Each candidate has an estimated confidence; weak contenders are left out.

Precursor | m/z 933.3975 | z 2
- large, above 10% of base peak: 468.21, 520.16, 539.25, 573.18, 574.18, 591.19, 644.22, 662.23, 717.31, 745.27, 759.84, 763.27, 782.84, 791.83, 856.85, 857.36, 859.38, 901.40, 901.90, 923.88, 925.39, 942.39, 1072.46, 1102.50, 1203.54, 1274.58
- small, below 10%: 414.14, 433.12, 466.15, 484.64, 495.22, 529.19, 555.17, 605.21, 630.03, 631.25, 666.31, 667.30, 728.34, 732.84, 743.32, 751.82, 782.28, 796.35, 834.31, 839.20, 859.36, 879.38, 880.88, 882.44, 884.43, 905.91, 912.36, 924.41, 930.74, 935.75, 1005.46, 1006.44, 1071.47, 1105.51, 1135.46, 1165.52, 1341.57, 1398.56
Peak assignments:
y8	1005.46
y9 +P	1102.50
y10 +T	1203.54
y11 +A	1274.58
b4	433.12
b5 +S	520.16
b6 +A	591.19
b7 +A	662.23
b8 +T	763.27
y7-H2O	859.38
b6-H2O	573.18
b7-H2O	644.22
b8-H2O	745.27
p-H2O^2+	923.88
b6-H2O iso1	574.18
Top candidate: DSDDSAATPQDETVEER at M+1 [90%]
PTMs: none
Chemical formula: C72H113N21O37
Monoisotopic mass: 1863.7606 Da
Intensity explained: 34%
Observed mass: 1864.780 Da (M+1 peak)
Another precursor seems to contribute: GPEPSAQEQM[Oxidation]EGM[Oxidation]LC[Propionamide]R [z=2] - b5 468.21, b6 539.25, y5 666.31, b8 796.35, y7 942.39

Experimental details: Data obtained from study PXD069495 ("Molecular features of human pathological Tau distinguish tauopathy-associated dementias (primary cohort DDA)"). The sample derives from Homo sapiens. Experimental condition: material: cerebral cortex; clinical group: chronic traumatic encephalopathy; extract: sarkosyl-insoluble fraction. Protease used: trypsin. Tandem mass spectra were obtained on timsTOF Pro.